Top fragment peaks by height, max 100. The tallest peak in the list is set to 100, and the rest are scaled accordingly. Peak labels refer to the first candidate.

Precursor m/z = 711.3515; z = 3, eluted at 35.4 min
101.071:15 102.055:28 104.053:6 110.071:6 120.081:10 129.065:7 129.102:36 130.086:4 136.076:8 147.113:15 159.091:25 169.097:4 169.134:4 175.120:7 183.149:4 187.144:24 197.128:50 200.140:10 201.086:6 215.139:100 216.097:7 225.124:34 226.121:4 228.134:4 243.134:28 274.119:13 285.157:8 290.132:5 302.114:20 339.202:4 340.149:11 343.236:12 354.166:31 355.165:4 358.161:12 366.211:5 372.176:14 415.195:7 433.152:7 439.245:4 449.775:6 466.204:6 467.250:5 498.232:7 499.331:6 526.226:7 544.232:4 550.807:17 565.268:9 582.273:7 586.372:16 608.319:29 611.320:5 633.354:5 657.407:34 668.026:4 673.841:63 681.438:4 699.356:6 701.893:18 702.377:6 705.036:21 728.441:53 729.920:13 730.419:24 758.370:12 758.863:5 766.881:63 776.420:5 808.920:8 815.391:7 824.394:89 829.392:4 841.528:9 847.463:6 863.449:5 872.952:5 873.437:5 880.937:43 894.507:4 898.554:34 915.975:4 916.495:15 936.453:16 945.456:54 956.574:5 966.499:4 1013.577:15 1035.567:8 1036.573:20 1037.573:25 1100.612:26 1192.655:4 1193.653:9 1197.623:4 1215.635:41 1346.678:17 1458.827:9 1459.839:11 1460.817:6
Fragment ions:
- 102.055: a1
- 104.053: imm. M
- 129.102: y1-H2O
- 130.086: y1-NH3
- 147.113: y1
- 159.091: imm. W
- 169.134: internal PV-CO
- 197.128: internal PV
- 215.139: a2
- 225.124: b2-H2O
- 243.134: b2
- 274.119: internal DW-CO
- 302.114: internal DW
- 340.149: internal ELD-H2O
- 343.236: y3
- 354.166: b3-H2O
- 358.161: internal ELD
- 372.176: b3
- 415.195: internal LDW
- 433.152: internal DWM
- 449.775: y9^2
- 467.250: b4-H2O
- 499.331: y4
- 550.807: y11^2
- 582.273: b5-H2O
- 586.372: y5
- 608.319: y12^2
- 657.407: y6
- 673.841: y13^2
- 728.441: y7
- 758.370: y14-NH3^2
- 766.881: y14^2
- 815.391: y15-H2O^2
- 824.394: y15^2
- 841.528: y8
- 880.937: y16^2
- 898.554: y9
- 936.453: y17-H2O^2
- 945.456: y17^2
- 1013.577: y10
- 1100.612: y11
- 1197.623: y12-H2O
- 1215.635: y12
- 1346.678: y13
Leading candidate: EIELDWMDSDGLAASRPVK (prob. 0.99)
Theoretical neutral mass: 2131.0256 Da | Error: +3.3 ppm | Share of listed intensity explained: 71% | Backbone bonds with an ion: 16 of 18 | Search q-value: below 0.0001 | Species: Akkermansia muciniphila | Measured neutral mass: 2131.033 Da | Order not fixed by the main ion series: E1-I2, P17-V18

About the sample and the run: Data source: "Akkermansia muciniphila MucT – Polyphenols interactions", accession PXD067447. Material from Akkermansia muciniphila ATCC BAA-835 was analysed. Recorded for this sample: strain: MucT (ATCC BAA-835); material: cells; medium: basal medium; treatment: vehicle control; time: 12 h. The digestion used trypsin. Data were collected with HCD fragmentation on Orbitrap Exploris 480.